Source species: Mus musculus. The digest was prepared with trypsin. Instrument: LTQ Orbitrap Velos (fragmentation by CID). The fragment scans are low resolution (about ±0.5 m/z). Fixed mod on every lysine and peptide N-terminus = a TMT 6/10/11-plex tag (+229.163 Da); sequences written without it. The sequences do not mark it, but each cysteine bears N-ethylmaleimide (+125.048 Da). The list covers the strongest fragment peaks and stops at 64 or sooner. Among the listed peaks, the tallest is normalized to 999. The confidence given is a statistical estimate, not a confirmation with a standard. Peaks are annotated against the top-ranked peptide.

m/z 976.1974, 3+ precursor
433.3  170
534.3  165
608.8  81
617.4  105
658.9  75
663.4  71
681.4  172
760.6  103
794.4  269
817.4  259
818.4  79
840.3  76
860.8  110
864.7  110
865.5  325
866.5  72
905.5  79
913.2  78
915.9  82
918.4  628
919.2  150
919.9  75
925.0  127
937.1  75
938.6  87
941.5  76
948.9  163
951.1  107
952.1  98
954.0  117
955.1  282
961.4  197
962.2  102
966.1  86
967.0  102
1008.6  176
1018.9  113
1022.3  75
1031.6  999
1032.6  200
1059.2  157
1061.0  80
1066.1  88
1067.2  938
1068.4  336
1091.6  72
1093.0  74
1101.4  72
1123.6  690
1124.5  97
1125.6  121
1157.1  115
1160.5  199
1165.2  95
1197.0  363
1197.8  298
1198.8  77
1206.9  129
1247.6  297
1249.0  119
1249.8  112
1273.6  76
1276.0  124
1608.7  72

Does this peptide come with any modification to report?
Yes. Present: oxidation on M17.

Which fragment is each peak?
y2 = 433.3, y3 = 534.3, b6++ = 608.8, b7++ = 658.9, y4-H2O = 663.4, y4 = 681.4, y5 = 794.4, b10++ = 817.4, b11++ = 860.8, y6 = 865.5, y6 iso1 = 866.5, y15++ = 913.2, b12++ = 918.4, b13-H2O++ = 966.1, b14++ = 1031.6, b15++ = 1067.2, y8 = 1091.6, b16++ = 1123.6, b17++ = 1197.0, b18++ = 1247.6, b19++ = 1276.0

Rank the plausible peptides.
1) KADCTITMADSDLLALM(ox)TGK	0.99

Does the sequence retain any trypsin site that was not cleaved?
1 found, after K1.